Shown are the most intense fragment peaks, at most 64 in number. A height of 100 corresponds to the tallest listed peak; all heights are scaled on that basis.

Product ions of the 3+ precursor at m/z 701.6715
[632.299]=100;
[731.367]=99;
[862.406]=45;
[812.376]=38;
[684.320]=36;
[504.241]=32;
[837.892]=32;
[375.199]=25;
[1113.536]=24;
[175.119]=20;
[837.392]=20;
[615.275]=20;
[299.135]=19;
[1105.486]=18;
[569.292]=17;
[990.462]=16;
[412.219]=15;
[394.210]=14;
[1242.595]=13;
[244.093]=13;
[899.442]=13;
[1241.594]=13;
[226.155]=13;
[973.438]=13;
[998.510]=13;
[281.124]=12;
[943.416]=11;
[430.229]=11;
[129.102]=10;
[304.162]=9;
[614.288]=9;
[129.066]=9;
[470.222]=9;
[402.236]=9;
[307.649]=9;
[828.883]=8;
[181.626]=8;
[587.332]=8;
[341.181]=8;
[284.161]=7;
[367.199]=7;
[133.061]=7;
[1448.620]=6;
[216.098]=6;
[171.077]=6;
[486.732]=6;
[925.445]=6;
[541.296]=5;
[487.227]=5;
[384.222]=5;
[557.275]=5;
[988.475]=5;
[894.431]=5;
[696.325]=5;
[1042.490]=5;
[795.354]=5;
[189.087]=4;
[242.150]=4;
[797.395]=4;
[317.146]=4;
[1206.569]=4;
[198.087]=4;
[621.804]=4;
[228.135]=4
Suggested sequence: GASTLPKDEVDQMVQEAER [secure]
Mods: none
Elemental formula: C86H143N25O34S
Calculated monoisotopic mass: 2101.9950 Da
Precursor mass error: -1.1 ppm
Share of listed intensity explained: 81%
Cleavages seen: 15 of 18
Observed mass: 2101.993 Da
Order not shown by the fragments: G1-A2, P6-K7, D8-E9
Annotated peaks: {"129.07": "b2", "171.08": "internal-ST-H2O", "175.12": "y1", "189.09": "internal-ST", "198.09": "b3-H2O", "216.10": "b3", "226.16": "internal-PK", "228.14": "internal-VQ", "244.09": "internal-DQ", "299.14": "b4-H2O", "304.16": "y2", "307.65": "y5-H2O++", "317.15": "b4", "341.18": "internal-PKD", "375.20": "y3", "402.24": "a5", "412.22": "b5-H2O", "430.23": "b5", "470.22": "internal-PKDE", "486.73": "y8-H2O++", "487.23": "y8-NH3++", "504.24": "y4", "557.28": "b11++", "569.29": "internal-PKDEV", "614.29": "y5-H2O", "615.28": "y5-NH3", "632.30": "y5", "684.32": "internal-PKDEVD", "731.37": "y6", "828.88": "y14-NH3++", "837.39": "y14++", "837.89": "y14++ iso1", "862.41": "y7", "899.44": "b9", "973.44": "y8-NH3", "990.46": "y8", "998.51": "b10", "1105.49": "y9", "1113.54": "b11", "1241.59": "b12", "1242.60": "b12 iso1", "1448.62": "y12"}

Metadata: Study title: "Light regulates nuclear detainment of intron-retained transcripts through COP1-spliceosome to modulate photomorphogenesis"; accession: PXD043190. Taxonomy: Arabidopsis thaliana. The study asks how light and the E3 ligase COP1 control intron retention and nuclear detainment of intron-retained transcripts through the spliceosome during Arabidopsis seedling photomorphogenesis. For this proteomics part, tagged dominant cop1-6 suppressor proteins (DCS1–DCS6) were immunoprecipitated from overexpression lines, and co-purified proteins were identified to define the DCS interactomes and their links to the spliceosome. Experimental condition: genotype: DCS1 overexpression (YFP tag); treatment: immunoprecipitation bait DCS1 (YFP tag). Enzymatic digestion was performed using trypsin. Precursors were fragmented using HCD; instrument: Orbitrap Fusion.